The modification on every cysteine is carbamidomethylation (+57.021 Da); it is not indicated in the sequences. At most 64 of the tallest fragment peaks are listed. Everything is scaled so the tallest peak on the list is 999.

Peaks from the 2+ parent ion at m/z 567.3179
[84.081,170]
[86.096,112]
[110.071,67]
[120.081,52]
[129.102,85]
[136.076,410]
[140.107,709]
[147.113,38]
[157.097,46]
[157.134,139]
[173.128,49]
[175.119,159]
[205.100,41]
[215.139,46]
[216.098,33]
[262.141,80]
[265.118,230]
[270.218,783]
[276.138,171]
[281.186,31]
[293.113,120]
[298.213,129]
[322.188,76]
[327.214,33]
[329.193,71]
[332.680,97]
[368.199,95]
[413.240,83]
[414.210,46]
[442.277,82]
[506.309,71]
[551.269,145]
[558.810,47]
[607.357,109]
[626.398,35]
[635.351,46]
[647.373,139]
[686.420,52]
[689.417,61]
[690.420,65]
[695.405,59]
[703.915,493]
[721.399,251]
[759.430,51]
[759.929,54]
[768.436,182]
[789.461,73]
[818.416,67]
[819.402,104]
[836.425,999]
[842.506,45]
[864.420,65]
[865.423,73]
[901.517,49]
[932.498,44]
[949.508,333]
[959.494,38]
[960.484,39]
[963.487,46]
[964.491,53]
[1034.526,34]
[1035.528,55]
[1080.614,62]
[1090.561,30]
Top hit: K(+56.03)LDNTK(+56.03)FR, 0.85
Calculated mass: 1132.6241 Da
Intensity explained: 43%
Bonds covered: 7 of 7
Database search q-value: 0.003
Source protein: Serine/arginine-rich splicing factor 1 (SRSF1, Q07955)
Order not shown by the fragments: none
Peaks accounted for:
[84.081,170] "none"
[86.096,112] "L/I immonium"
[110.071,67] "none"
[120.081,52] "F immonium"
[129.102,85] "none"
[136.076,410] "none"
[140.107,709] "none"
[147.113,38] "none"
[157.097,46] "none"
[157.134,139] "a1+"
[173.128,49] "none"
[175.119,159] "y1+"
[205.100,41] "none"
[215.139,46] "none"
[216.098,33] "int NT"
[262.141,80] "none"
[265.118,230] "none"
[270.218,783] "a2+"
[276.138,171] "none"
[281.186,31] "b2-NH3+"
[293.113,120] "none"
[298.213,129] "b2+"
[322.188,76] "y2+"
[327.214,33] "none"
[329.193,71] "none"
[332.680,97] "none"
[368.199,95] "none"
[413.240,83] "b3+"
[414.210,46] "none"
[442.277,82] "none"
[506.309,71] "y3+"
[551.269,145] "none"
[558.810,47] "precursor-NH3++"
[607.357,109] "y4+"
[626.398,35] "none"
[635.351,46] "none"
[647.373,139] "none"
[686.420,52] "none"
[689.417,61] "none"
[690.420,65] "none"
[695.405,59] "none"
[703.915,493] "none"
[721.399,251] "y5+"
[759.430,51] "none"
[759.929,54] "none"
[768.436,182] "none"
[789.461,73] "none"
[818.416,67] "y6-H2O+"
[819.402,104] "y6-NH3+"
[836.425,999] "y6+"
[842.506,45] "none"
[864.420,65] "none"
[865.423,73] "none"
[901.517,49] "none"
[932.498,44] "none"
[949.508,333] "y7+"
[959.494,38] "none"
[960.484,39] "none"
[963.487,46] "none"
[964.491,53] "none"
[1034.526,34] "none"
[1035.528,55] "none"
[1080.614,62] "none"
[1090.561,30] "none"

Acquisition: The study covers Escherichia coli and Homo sapiens. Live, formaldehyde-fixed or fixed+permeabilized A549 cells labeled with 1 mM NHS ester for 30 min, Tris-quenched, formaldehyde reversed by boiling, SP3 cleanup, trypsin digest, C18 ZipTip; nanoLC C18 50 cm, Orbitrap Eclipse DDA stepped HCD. Sample details: strain: A549; material: cells; treatment: 4% formaldehyde fixation; dose: 1 mM labeling reagent; time: 30 min labeling; medium: Ham's F-12K with 10% FBS. The digesting enzyme was trypsin. The measurements used Orbitrap Eclipse as the mass spectrometer and HCD for fragmentation.